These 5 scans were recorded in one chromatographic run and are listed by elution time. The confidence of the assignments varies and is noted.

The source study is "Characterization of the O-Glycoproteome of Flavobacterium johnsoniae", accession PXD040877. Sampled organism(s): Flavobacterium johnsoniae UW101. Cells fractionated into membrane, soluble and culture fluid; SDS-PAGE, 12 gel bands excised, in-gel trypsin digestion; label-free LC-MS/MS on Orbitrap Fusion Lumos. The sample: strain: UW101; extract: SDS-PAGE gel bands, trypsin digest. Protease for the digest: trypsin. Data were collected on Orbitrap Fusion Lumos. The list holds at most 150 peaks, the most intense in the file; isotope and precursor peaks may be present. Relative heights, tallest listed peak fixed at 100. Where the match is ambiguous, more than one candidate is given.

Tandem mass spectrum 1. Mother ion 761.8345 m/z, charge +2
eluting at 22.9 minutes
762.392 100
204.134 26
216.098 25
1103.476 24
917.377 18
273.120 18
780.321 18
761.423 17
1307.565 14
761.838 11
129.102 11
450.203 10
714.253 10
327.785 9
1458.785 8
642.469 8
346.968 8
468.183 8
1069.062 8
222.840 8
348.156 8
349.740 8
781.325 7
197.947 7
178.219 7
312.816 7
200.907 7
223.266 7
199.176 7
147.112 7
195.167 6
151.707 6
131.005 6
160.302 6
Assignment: SQGFSVHTNDMDGK (secure)
Protein's organism: Flavobacterium johnsoniae | Termini: one end was not made by the enzyme
Peak identities: y1-H2O (129.102), y1 (147.112), y2 (204.134), b2 (216.098), b3 (273.120), y4 (450.203), int HTND (468.183), precursor^2 (761.838), y7 (780.321), y7+i (781.325), y8 (917.377), y10 (1103.476), y12 (1307.565)

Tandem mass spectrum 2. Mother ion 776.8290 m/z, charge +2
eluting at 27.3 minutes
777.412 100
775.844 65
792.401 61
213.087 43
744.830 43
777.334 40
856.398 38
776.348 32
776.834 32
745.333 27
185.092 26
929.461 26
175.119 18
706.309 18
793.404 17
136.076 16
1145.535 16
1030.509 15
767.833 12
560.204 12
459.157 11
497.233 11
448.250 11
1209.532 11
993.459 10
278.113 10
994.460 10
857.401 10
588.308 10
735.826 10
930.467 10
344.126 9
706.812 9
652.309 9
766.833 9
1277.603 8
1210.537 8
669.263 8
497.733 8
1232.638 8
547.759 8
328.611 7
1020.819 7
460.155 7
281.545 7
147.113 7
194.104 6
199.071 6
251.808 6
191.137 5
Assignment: [Delta:H(2)C(2)]-DAMDTHGFGM[Oxidation]SSVR (probable)
Protein's organism: Flavobacterium johnsoniae
Peak identities: y1 (175.119), a2 (185.092), b2 (213.087), b3 (344.126), y4 (448.250), b4 (459.157), y9^2 (497.233), y9^2+i (497.733), y10^2 (547.759), b5 (560.204), y6-CH4SO (588.308), y6 (652.309), y13^2 (706.309), y13^2+i (706.812), precursor-CH4SO^2 (744.830), precursor-CH4SO^2+i (745.333), precursor^2 (776.834), precursor^2+i (777.334), y8-CH4SO (792.401), y8-CH4SO+i (793.404), y8 (856.398), y8+i (857.401), y9-CH4SO (929.461), y9-CH4SO+i (930.467), y9 (993.459), y9+i (994.460), y10-CH4SO (1030.509), y11-CH4SO (1145.535), y11 (1209.532), y11+i (1210.537)

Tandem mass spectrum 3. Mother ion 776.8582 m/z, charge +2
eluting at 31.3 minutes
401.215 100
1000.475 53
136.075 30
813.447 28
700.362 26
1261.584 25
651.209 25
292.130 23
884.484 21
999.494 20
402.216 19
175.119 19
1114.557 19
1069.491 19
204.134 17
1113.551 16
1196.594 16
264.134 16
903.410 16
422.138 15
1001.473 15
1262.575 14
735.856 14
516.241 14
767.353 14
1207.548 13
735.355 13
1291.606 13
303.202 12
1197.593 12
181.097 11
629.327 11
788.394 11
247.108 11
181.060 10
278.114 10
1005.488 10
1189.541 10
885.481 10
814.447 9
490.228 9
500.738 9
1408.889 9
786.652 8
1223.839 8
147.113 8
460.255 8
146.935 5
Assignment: QYM[Oxidation]NDALALDPER at M+1 (secure)
Protein's organism: Flavobacterium johnsoniae
Peak identities: Imm-Y (136.075), y1 (175.119), a2 (264.134), b2 (292.130), y3 (401.215), y3+i (402.216), b3-NH3 (422.138), y4 (516.241), y5 (629.327), b5-NH3 (651.209), y6 (700.362), precursor-H2O^2 (767.353), y7 (813.447), y7+i (814.447), y8 (884.484), y8+i (885.481), y10 (1113.551), y10+i (1114.557), y11-CH4SO (1196.594), y11-CH4SO+i (1197.593)

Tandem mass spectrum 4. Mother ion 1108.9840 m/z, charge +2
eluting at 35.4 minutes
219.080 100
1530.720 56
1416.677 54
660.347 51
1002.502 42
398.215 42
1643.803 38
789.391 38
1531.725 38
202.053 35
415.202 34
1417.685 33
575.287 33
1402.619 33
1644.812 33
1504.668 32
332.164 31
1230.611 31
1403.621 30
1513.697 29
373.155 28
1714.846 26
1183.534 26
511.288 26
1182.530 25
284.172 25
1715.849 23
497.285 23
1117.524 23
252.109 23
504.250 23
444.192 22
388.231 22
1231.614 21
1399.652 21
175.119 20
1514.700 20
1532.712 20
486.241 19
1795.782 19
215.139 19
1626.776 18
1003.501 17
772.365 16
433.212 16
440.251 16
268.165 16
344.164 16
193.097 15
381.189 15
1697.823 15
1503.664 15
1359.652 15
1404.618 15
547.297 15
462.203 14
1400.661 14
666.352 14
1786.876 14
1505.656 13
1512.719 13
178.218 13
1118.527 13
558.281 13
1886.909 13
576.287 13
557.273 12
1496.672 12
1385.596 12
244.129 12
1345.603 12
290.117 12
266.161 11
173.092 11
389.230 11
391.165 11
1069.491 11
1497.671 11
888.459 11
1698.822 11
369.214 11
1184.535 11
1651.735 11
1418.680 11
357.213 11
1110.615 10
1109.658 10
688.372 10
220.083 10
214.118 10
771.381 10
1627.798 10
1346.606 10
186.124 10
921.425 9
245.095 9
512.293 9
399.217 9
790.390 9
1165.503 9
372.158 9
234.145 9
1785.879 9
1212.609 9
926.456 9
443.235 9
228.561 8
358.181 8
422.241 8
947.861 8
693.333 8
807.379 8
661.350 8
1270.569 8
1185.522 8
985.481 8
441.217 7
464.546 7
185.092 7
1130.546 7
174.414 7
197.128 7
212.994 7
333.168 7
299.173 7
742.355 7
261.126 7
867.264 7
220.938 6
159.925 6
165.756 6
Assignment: GYTTGSFTGYNFNNSW[Dioxidation]NVR (uncertain)
Peak identities: y1 (175.119), a2 (193.097), y3 (388.231), b5-H2O (462.203), y5 (693.333), y6 (807.379), y7 (921.425), y9-NH3 (1165.503), y9 (1182.530), y9+i (1183.534), y9+2i (1184.535), y10 (1345.603), y10+i (1346.606), y11-NH3 (1385.596), y11 (1402.619), y11+i (1403.621), y11+2i (1404.618), y12 (1503.664)

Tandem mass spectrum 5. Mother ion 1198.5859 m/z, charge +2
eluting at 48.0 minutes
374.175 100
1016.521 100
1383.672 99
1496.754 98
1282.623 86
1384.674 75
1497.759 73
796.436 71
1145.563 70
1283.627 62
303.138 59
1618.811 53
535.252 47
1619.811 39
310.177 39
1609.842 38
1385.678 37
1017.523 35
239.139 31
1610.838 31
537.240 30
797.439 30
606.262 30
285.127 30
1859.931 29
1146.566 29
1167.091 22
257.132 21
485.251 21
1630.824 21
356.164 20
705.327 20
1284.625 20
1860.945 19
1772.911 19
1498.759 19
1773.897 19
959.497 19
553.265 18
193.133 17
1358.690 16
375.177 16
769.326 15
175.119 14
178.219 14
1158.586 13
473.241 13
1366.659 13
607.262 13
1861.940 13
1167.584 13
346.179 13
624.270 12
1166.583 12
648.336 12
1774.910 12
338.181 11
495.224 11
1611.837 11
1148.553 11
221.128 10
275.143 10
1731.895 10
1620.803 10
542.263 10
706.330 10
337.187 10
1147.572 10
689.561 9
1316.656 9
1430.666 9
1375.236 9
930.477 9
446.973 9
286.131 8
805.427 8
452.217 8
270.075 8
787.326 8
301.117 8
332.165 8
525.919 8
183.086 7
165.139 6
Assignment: [Acetyl]-M[Oxidation]LAYSYILTHEGYPTIFYR (favoured)
Peak identities: y1 (175.119), b2-CH4SO (239.139), a2 (275.143), b2-H2O (285.127), b2-H2O+i (286.131), b2 (303.138), b3-CH4SO (310.177), y2 (338.181), a3 (346.179), b3-H2O (356.164), b3 (374.175), b3+i (375.177), b4-CH4SO (473.241), y3 (485.251), b4 (537.240), b5-H2O (606.262), b5-H2O+i (607.262), b5 (624.270), b6-H2O (769.326), b6 (787.326), y6 (796.436), y6+i (797.439), y13^2 (805.427), y15^2 (930.477), y7 (959.497), y8 (1016.521), y8+i (1017.523), y9 (1145.563), y9+i (1146.566), y9+2i (1147.572), precursor-CH4SO^2 (1166.583), precursor-CH4SO^2+i (1167.091), precursor-CH4SO^2+2i (1167.584), y10 (1282.623), y10+i (1283.627), y10+2i (1284.625), b11-CH4SO (1316.656), y11 (1383.672), y11+i (1384.674), y11+2i (1385.678), y12 (1496.754), y12+i (1497.759), y12+2i (1498.759), y13 (1609.842), y13+i (1610.838), y13+2i (1611.837), y14 (1772.911), y15 (1859.931), y15+i (1860.945), y15+2i (1861.940)